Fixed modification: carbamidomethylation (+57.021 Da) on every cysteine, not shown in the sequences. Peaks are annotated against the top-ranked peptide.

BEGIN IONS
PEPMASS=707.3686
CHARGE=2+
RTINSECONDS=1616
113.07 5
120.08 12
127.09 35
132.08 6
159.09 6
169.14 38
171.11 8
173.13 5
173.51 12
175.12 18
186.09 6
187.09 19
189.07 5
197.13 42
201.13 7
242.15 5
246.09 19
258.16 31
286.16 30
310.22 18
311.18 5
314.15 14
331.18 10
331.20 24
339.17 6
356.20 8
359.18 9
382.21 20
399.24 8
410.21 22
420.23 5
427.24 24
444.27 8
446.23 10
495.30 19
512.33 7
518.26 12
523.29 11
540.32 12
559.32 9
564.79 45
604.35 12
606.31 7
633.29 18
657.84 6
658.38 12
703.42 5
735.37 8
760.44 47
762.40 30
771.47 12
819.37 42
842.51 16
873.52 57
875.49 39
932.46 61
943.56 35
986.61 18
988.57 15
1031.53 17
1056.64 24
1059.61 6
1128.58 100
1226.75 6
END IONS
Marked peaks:
mz,ion
175.12,y1+
518.26,y4+
633.29,y5+
819.37,y6+
932.46,y7+
1031.53,y8+
1128.58,y9+
564.79,y9++
657.84,y10++
286.16,b2+
258.16,a2+
310.22,internal PVL
399.24,internal VLW
159.09,immonium W
Peptide matches:
1. VWPVLWDEVDR [99%]
Elemental formula: C67H96N16O18 | Precursor mass error: +9.8 ppm | Cleavages seen: 8 of 10 | Source protein: D-arabinose dehydrogenase [NAD(P)+] heavy chain (ARA1, P38115) | Taxon: Saccharomyces cerevisiae | Measured neutral mass: 1412.723 Da | Order not fixed by the main ion series: E8-D10

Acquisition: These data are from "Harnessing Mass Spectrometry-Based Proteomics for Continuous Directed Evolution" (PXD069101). Sample origin: Saccharomyces cerevisiae. Sample conditions: method: nano C18 LC, Orbitrap Fusion DDA, label-free. The enzyme used for digestion was trypsin. MS/MS fragmentation: HCD.